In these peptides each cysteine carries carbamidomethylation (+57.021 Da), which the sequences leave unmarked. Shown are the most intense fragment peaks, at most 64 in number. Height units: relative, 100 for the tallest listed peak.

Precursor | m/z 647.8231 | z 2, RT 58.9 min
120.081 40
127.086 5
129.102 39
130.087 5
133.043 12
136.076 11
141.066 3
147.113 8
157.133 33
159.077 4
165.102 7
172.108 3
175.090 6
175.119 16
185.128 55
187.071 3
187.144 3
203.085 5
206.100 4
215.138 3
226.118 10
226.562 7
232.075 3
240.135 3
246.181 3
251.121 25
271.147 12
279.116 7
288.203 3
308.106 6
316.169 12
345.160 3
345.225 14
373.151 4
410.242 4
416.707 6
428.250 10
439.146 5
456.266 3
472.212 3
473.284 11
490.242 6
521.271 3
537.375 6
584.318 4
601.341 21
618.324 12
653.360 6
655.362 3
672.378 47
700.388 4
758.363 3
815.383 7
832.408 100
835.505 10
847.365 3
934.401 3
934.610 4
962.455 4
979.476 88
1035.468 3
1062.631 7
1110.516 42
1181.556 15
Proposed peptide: LAMFCAQQGLR (secure)
Mods: only the fixed ones
Chemical formula: C55H91N17O15S2
Monoisotopic mass: 1293.6322 Da
Explained intensity: 72%
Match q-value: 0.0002
Protein: DNA mismatch repair protein MutL (Ferpe_1971, H9UES6)
Organism: Fervidobacterium pennivorans
Precursor neutral mass: 1293.632 Da
Residues whose order the peaks leave open: none
Peak assignments:
120.081 40 imm(F)
127.086 5 unknown
129.102 39 unknown
130.087 5 unknown
133.043 12 imm(C(cam))
136.076 11 unknown
141.066 3 unknown
147.113 8 unknown
157.133 33 a2
159.077 4 unknown
165.102 7 unknown
172.108 3 unknown
175.090 6 internal-AM-28
175.119 16 y1
185.128 55 b2
187.071 3 unknown
187.144 3 unknown
203.085 5 internal-AM
206.100 4 unknown
215.138 3 unknown
226.118 10 unknown
226.562 7 unknown
232.075 3 internal-CA
240.135 3 unknown
246.181 3 unknown
251.121 25 internal-MF-28
271.147 12 unknown
279.116 7 internal-MF
288.203 3 y2
308.106 6 internal-FC
316.169 12 b3
345.160 3 unknown
345.225 14 y3
373.151 4 unknown
410.242 4 unknown
416.707 6 y7(2+)
428.250 10 unknown
439.146 5 internal-MFC
456.266 3 unknown
472.212 3 unknown
473.284 11 y4
490.242 6 y8(2+)
521.271 3 unknown
537.375 6 unknown
584.318 4 y5-17
601.341 21 y5
618.324 12 unknown
653.360 6 unknown
655.362 3 unknown
672.378 47 y6
700.388 4 unknown
758.363 3 unknown
815.383 7 y7-17
832.408 100 y7
835.505 10 unknown
847.365 3 unknown
934.401 3 unknown
934.610 4 unknown
962.455 4 y8-17
979.476 88 y8
1035.468 3 unknown
1062.631 7 unknown
1110.516 42 y9
1181.556 15 y10

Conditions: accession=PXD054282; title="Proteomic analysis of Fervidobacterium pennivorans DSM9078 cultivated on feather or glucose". In terms of species, the sample is from Fervidobacterium pennivorans DSM 9078. Experimental condition: strain: DSM 9078; genome: CP003260. Proteins were cut into peptides with trypsin. Instrument for these spectra: Orbitrap Exploris 480.